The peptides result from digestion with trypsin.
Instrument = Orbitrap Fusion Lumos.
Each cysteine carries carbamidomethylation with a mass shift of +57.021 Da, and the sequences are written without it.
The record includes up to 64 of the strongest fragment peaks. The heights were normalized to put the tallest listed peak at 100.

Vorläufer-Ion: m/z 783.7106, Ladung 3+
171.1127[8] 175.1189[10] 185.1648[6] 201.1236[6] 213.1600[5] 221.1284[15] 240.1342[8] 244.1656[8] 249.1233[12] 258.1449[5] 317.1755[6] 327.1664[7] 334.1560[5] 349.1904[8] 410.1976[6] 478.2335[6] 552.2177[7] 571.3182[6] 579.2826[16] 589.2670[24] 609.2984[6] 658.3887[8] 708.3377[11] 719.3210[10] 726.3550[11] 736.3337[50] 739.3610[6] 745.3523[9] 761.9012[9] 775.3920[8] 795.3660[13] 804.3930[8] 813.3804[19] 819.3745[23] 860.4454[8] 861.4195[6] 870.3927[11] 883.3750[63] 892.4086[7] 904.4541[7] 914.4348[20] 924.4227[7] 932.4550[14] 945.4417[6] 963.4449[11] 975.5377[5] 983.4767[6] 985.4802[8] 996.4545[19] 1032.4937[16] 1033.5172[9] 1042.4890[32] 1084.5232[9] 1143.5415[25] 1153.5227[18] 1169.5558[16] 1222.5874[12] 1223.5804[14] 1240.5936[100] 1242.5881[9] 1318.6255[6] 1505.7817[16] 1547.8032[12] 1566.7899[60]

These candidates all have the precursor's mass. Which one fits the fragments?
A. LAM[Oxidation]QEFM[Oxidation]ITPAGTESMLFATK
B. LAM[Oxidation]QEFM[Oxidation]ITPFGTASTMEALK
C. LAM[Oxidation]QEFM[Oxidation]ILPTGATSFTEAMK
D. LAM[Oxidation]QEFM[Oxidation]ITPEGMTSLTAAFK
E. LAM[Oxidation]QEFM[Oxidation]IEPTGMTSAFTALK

Selected: C, LAM[Oxidation]QEFM[Oxidation]ILPTGATSFTEAMK. A count of matched b and y ions gives 6 for A, 5 for B, 15 for C, 5 for D and 5 for E.

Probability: 99%
Assignments: [(221.13, "int FT-CO"), (249.12, "int FT"), (327.17, "int PTGA"), (349.19, "y3"), (478.23, "y4"), (552.22, "int M[Oxidation]QEF"), (579.28, "y5"), (589.27, "b5"), (708.34, "y6-H2O"), (719.32, "b6-NH3"), (726.36, "y6"), (736.33, "b6"), (795.37, "y7-H2O"), (813.38, "y7"), (819.37, "b7-CH4SO"), (883.38, "b7"), (914.43, "y8"), (932.46, "b8-CH4SO"), (945.44, "y17^2+"), (985.48, "y9"), (996.45, "b8"), (1042.49, "y10"), (1143.54, "y11"), (1222.59, "y12-H2O"), (1223.58, "y12-NH3"), (1240.59, "y12")]